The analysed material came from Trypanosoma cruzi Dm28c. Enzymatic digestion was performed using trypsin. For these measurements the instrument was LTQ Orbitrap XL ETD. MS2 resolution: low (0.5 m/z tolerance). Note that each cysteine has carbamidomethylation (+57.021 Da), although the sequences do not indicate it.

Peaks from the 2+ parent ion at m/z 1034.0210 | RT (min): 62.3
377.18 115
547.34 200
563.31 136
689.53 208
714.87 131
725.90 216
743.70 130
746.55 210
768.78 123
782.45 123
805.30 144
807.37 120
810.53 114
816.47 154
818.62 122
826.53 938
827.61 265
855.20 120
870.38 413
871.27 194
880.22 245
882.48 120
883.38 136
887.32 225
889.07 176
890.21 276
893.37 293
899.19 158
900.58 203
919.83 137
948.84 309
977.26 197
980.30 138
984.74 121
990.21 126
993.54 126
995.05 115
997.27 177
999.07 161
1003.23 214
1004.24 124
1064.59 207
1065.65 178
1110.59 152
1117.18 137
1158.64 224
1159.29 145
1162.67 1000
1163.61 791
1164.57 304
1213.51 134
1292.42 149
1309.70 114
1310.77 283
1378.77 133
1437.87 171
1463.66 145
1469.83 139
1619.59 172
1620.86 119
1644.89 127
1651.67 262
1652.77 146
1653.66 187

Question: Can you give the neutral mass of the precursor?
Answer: 2066.027 Da, the result of (m/z minus 1.00728) times 2.

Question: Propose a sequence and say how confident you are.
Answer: VQTSPSGTFPTAFGAAVAAMR (0.99)

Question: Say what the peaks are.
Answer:
377.18	y3
547.34	y5
689.53	y7
746.55	y8
826.53	y17(2+)
870.38	y18(2+)
893.37	y9
1162.67	y12
1163.61	y12 13C
1309.70	y13
1378.77	b14
1651.67	y17
1652.77	y17 13C